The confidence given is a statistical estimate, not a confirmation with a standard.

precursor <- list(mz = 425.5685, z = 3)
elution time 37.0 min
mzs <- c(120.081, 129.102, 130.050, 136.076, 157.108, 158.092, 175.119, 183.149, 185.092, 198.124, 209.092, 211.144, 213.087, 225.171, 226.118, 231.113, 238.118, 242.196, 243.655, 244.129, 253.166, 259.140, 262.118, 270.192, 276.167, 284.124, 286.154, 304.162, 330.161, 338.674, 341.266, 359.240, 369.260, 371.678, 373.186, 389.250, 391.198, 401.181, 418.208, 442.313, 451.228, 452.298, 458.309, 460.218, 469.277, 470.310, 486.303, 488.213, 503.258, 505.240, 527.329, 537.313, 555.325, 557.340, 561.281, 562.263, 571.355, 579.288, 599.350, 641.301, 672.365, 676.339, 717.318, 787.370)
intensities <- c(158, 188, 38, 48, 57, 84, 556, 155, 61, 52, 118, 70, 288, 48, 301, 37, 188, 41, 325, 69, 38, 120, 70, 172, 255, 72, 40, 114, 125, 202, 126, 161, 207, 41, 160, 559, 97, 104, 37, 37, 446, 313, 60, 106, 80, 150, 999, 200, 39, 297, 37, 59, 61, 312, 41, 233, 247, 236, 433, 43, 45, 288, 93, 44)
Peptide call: RLVTEPQFER
Estimated probability: 99%
PTMs: none
Calculated monoisotopic mass: 1273.6779 Da
Precursor error: +4.5 ppm
Intensity explained: 47%
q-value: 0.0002
Protein's organism: Mycobacterium tuberculosis
Neutral mass: 1273.684 Da
Residues the ladder does not order: R1-L2
Labelled peaks: 175.12 y(1), 304.16 y(2), 451.23 y(3), 226.12 y(3)++, 579.29 y(4), 676.34 y(5), 338.67 y(5)++, 503.26 y(8)++, 270.19 b(2), 369.26 b(3), 470.31 b(4), 599.35 b(5), 157.11 y(1)-H2O, 158.09 y(1)-NH3, 286.15 y(2)-H2O, 561.28 y(4)-H2O, 562.26 y(4)-NH3, 330.16 y(5)-NH3++, 787.37 y(6)-H2O, 253.17 b(2)-NH3, 452.30 b(4)-H2O, 242.20 a(2), 341.27 a(3), 442.31 a(4), 571.36 a(5), 373.19 int PQF, 120.08 imm. F

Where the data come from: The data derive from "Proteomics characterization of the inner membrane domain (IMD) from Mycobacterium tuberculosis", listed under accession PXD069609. Material from Mycobacterium tuberculosis TBR27 was analysed. Recorded for this sample: material: inner membrane domain fraction; medium: Middlebrook 7H9 with OADC. The digestion used trypsin. Instrument for these spectra: Q Exactive.